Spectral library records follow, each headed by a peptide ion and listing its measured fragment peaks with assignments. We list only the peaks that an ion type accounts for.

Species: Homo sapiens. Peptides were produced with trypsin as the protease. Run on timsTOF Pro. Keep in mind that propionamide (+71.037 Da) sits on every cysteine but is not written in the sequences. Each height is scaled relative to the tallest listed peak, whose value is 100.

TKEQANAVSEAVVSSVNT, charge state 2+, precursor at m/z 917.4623
- peak(842.438, 100) "b8"
- peak(606.311, 77) "y6"
- peak(1327.687, 53) "b13"
- peak(507.246, 53) "y5"
- peak(614.814, 52) "b12++"
- peak(743.371, 51) "b7"
- peak(742.373, 49) "b15-H2O++"
- peak(908.951, 48) "precursor-NH3++"
- peak(1228.612, 47) "b12"
- peak(1129.548, 38) "b11"
- peak(664.350, 34) "b13++"
- peak(908.455, 30) "precursor-H2O++"
- peak(489.237, 29) "y5-H2O"
- peak(420.210, 26) "y4"
- peak(487.256, 25) "b4"
- peak(791.910, 24) "b16-H2O++"
- peak(565.281, 24) "b11++"
- peak(929.477, 23) "b9"
- peak(558.288, 23) "b5"
- peak(388.182, 23) "internal SSVN"
- peak(858.436, 20) "y17-NH3++"
- peak(705.376, 17) "y7"
- peak(825.405, 17) "b8-NH3"
- peak(315.164, 16) "y3-H2O"
- peak(333.178, 16) "y3"
- peak(776.422, 14) "y8"
- peak(529.766, 13) "b10++"
- peak(857.928, 12) "b17++"
- peak(588.298, 12) "y6-H2O"
- peak(992.480, 11) "y10"
- peak(1058.519, 11) "b10"
- peak(707.857, 10) "b14++"
- peak(672.330, 10) "b6"
- peak(373.206, 9) "internal VVSS"
- peak(234.110, 9) "y2"
- peak(759.392, 9) "y8-NH3"
- peak(655.837, 9) "b13-NH3++"
Confidence: 99%

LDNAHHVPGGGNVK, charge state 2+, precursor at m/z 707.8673
- peak(628.343, 100) "y7"
- peak(787.385, 47) "b7"
- peak(688.315, 40) "b6"
- peak(727.410, 26) "y8"
- peak(864.469, 25) "y9"
- peak(551.260, 18) "b5"
- peak(660.318, 14) "a6"
- peak(698.861, 14) "precursor-H2O++"
- peak(585.276, 13) "b12++"
- peak(501.267, 13) "y10++"
- peak(594.312, 12) "y12++ iso1"
- peak(523.266, 11) "a5"
- peak(593.809, 9) "y12++"
- peak(759.391, 9) "a7"
- peak(699.347, 9) "precursor-NH3++"
- peak(1001.538, 6) "y10"
- peak(383.169, 6) "internal PGGGN"
- peak(634.809, 5) "b13++"
- peak(531.284, 5) "y6"
- peak(360.222, 4) "y3"
- peak(1170.539, 3) "b12 iso1"
- peak(1169.536, 3) "b12"
Confidence: 99%

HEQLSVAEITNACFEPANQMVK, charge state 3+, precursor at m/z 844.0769
- peak(787.414, 100) "y7"
- peak(647.326, 56) "b12++"
- peak(916.454, 46) "y8"
- peak(894.432, 37) "b8"
- peak(1063.524, 34) "y9"
- peak(1237.562, 34) "y10"
- peak(1007.517, 25) "b9"
- peak(1293.639, 23) "b12"
- peak(545.782, 23) "b10-H2O++"
- peak(694.351, 22) "b6"
- peak(554.785, 19) "b10++"
- peak(504.264, 17) "b9++"
- peak(765.388, 15) "b7"
- peak(838.402, 14) "precursor-NH3+++"
- peak(451.167, 13) "internal CFE"
- peak(602.805, 13) "b11-H2O++"
- peak(619.793, 10) "y10++ iso1"
- peak(1108.560, 8) "b10"
- peak(619.328, 8) "y5"
- peak(447.720, 7) "b8++"
- peak(619.289, 7) "y10++"
- peak(532.261, 7) "y9++"
- peak(508.252, 6) "b4"
- peak(394.210, 6) "y7++"
- peak(505.275, 6) "y4"
- peak(755.369, 5) "y20+++"
- peak(595.285, 5) "b5"
- peak(863.893, 5) "b15-NH3++"
- peak(1222.611, 5) "b11"
- peak(655.309, 4) "y11++ iso1"
- peak(377.222, 4) "y3"
- peak(654.810, 4) "y11++"
- peak(711.825, 4) "y12++"
- peak(666.357, 4) "a6"
- peak(542.241, 4) "internal PANQM"
- peak(690.366, 4) "y6"
Confidence: 99%